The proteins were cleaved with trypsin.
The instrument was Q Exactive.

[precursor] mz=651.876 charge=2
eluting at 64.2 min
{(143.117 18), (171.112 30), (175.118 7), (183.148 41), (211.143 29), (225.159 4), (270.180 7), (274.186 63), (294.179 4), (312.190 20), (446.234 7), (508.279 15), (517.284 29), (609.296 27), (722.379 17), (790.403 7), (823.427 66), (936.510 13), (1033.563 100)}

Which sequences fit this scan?
GLVPLTIYGDVR
Confidence: near certain

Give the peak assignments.
175.118	y(1)
274.186	y(2)
446.234	y(4)
609.296	y(5)
722.379	y(6)
823.427	y(7)
936.510	y(8)
1033.563	y(9)
517.284	y(9) 2+
171.112	b(2)
270.180	b(3)
508.279	y(9)-H2O 2+
143.117	a(2)
183.148	int PL-CO
211.143	int PL
294.179	int PLT-H2O
312.190	int PLT

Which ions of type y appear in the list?
y1, y2, y4, y5, y6, y7, y8 and y9.